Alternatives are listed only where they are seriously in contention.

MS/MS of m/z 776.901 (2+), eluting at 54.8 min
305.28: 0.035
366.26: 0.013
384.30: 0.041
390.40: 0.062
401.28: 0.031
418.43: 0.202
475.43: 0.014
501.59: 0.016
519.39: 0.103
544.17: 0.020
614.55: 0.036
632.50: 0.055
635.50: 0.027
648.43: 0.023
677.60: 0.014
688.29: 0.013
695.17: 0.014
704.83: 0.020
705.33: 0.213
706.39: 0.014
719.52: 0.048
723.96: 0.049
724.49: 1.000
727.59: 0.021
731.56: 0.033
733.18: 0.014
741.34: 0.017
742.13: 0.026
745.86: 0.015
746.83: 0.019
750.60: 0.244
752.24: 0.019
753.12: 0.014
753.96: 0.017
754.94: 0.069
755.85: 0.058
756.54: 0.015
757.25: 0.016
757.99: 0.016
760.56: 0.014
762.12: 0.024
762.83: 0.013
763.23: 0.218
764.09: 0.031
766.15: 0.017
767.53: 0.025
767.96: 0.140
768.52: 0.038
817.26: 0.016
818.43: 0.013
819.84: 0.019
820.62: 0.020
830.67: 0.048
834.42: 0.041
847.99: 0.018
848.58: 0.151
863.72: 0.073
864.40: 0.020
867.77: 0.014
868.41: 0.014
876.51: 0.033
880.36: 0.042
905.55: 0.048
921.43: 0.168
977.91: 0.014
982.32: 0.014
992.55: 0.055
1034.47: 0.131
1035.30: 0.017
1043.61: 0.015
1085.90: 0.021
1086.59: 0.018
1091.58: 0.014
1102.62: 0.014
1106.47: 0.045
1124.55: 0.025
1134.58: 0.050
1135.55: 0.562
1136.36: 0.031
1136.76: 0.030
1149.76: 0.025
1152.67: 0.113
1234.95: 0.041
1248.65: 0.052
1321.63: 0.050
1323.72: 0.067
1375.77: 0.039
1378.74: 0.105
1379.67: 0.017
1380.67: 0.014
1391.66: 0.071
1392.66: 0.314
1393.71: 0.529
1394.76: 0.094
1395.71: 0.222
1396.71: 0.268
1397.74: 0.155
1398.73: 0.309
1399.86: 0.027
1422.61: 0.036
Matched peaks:
- 384.30: y3-NH3
- 390.40: a1
- 401.28: y3
- 418.43: b1
- 519.39: b2
- 614.55: b3-H2O
- 632.50: b3
- 648.43: y5
- 705.33: y6
- 706.39: y6 isotope
- 719.52: b4
- 767.96: precursor-H2O++
- 820.62: a5
- 830.67: b5-H2O
- 834.42: y7
- 848.58: b5
- 905.55: b6
- 921.43: y8
- 992.55: b7
- 1034.47: y9
- 1035.30: y9 isotope
- 1134.58: b8-H2O
- 1135.55: y10
- 1136.36: y10 isotope
- 1152.67: b8
- 1378.74: b10
- 1379.67: b10 isotope
Sequence: (tmtpro)-ITISEGSC(cam)PER - 99%
Modifications: a TMTpro tag on the N-terminus and carbamidomethylation on C8
Formula: C58[13C]7H110N16[15N]2O23S
Calculated mass: 1551.7887 Da
Share of listed intensity explained: 33%
Bonds covered: 9 of 10
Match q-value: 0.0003
Observed mass: 1551.787 Da
Order taken from the database: P9-E10

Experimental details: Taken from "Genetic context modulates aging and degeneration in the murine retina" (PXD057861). In terms of species, the sample is from Mus musculus. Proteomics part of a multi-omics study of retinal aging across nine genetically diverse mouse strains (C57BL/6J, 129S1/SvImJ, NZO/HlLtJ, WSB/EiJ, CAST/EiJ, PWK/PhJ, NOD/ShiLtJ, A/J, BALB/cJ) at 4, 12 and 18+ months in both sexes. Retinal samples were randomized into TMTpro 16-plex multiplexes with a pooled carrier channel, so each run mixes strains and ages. Conditions of this sample: material: retina; mixed conditions: nine mouse strains at 4, 12 and 18 months, both sexes, plus pooled carrier channel. Peptides were generated by digestion with trypsin. Peptides were fragmented with CID and the spectra were recorded on Orbitrap Eclipse. Expect fragment mass errors of up to 0.5 m/z.